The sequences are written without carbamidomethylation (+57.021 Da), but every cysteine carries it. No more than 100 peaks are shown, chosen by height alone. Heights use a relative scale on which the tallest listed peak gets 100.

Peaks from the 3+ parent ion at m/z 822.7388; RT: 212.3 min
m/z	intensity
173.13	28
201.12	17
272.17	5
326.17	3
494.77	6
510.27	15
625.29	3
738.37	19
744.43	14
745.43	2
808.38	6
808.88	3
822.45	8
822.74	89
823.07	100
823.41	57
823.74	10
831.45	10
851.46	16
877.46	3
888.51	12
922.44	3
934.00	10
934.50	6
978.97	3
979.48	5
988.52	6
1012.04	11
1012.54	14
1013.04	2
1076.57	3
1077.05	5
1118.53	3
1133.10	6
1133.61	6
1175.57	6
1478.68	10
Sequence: ADRPFSVGFAAETEHLLDYATR
ID confidence: about even, 60%
Measured neutral mass: 2465.195 Da
Fragment matches:
823.07 → prec+++ iso1
822.74 → prec+++
823.41 → prec+++ iso2
738.37 → y6
851.46 → y7
510.27 → y4
1478.68 → b14
823.74 → prec+++ iso3
988.52 → y8
808.38 → b15++
494.77 → y8++
979.48 → b18++ iso1
978.97 → b18++
625.29 → y5

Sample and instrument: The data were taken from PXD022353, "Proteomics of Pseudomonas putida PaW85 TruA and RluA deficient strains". Organism(s): Pseudomonas putida KT2440. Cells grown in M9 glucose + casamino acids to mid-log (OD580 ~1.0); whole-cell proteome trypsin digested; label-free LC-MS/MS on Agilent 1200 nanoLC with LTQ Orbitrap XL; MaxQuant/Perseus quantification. Experimental condition: strain: PaW85 (KT2440 isogenic); material: whole cells; genotype: truA deletion; medium: M9 glucose + casamino acids; time: mid-log phase. The digest was prepared with trypsin. Instrument used: LTQ Orbitrap XL.